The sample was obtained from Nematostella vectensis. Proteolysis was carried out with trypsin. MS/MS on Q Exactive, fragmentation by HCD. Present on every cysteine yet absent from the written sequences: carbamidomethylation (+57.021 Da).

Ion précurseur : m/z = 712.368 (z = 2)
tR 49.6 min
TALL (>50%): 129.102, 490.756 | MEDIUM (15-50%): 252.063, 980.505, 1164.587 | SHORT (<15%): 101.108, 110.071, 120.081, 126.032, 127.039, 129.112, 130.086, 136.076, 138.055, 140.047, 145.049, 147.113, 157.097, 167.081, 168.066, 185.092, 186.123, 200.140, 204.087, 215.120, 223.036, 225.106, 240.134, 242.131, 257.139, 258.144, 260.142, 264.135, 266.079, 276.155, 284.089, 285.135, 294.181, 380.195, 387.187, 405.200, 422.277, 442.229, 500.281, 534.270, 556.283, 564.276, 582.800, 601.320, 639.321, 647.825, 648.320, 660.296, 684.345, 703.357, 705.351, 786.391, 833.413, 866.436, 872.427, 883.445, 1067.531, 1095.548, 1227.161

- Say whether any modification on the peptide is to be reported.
  No reportable modification.

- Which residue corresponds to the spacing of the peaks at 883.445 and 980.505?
  The interval measures 97.060 and matches proline (P), residue mass 97.053.

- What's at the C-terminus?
  K = lysine.

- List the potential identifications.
  KMPSPPGQPVEEK
Reliability: 0.99

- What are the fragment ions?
  101.108 a1+
129.102 y1-H2O+
130.086 y1-NH3+
147.113 y1+
157.097 internal-PS-CO
167.081 internal-PS-H2O
185.092 internal-PS
242.131 b2-H2O+
258.144 y2-H2O+
260.142 b2+
276.155 y2+
380.195 internal-PPGQ
387.187 y3-H2O+
405.200 y3+
442.229 y8++
490.756 y9++
534.270 y10++
564.276 internal-PSPPGQ
582.800 y11++
601.320 y5+
639.321 b12++
648.320 y12++
703.357 parent-H2O++
786.391 y7+
866.436 y8-NH3+
883.445 y8+
980.505 y9+
1067.531 y10+
1164.587 y11+

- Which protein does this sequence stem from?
  Uncharacterized protein (NEMVEDRAFT_v1g243056, A7S5T0), residues 151 to 163.

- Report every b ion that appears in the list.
  b2 and b12.

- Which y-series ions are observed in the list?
  y1, y2, y3, y5, y7, y8, y9, y10, y11 and y12.

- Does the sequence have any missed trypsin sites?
  Missed cleavage count: 1; located after K1.